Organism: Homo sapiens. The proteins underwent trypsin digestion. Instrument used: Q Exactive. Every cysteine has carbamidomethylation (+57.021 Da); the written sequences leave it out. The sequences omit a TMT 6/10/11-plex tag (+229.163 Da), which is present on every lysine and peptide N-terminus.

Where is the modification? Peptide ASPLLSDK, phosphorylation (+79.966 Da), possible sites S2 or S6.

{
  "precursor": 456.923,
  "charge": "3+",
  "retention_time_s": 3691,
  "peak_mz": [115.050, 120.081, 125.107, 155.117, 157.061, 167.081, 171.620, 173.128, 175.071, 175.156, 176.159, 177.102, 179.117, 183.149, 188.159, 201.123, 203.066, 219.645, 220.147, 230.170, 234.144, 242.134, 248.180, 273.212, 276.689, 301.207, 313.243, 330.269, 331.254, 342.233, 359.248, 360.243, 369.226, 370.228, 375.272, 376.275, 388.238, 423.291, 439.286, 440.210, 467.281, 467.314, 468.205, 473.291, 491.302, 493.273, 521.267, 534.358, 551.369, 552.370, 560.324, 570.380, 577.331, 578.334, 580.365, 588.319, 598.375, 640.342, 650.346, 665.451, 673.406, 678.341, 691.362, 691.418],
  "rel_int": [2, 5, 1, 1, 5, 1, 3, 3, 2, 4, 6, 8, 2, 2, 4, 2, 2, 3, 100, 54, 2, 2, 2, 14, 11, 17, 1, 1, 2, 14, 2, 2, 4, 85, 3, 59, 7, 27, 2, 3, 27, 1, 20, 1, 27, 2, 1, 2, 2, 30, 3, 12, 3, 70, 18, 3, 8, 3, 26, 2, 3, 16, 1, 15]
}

b2 at 468.205, y3 at 578.334 and b4 at 678.341 can be explained by S2 but not by S6. The answer is S2, corresponding to AS[+79.9663]PLLSDK.

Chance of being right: 99%
Annotated peaks: 173.128: int. LS-CO; 175.071: int. SD-CO; 201.123: int. LS; 203.066: int. SD; 230.170: intact tag; 273.212: a1; 301.207: b1; 359.248: y1-NH3; 370.228: b2-H3PO4; 376.275: y1; 440.210: a2; 467.281: b3-H3PO4; 468.205: b2; 473.291: y2-H2O; 491.302: y2; 560.324: y3-H2O; 578.334: y3; 580.365: b4-H3PO4; 650.346: a4; 673.406: y4-H2O; 678.341: b4; 691.418: y4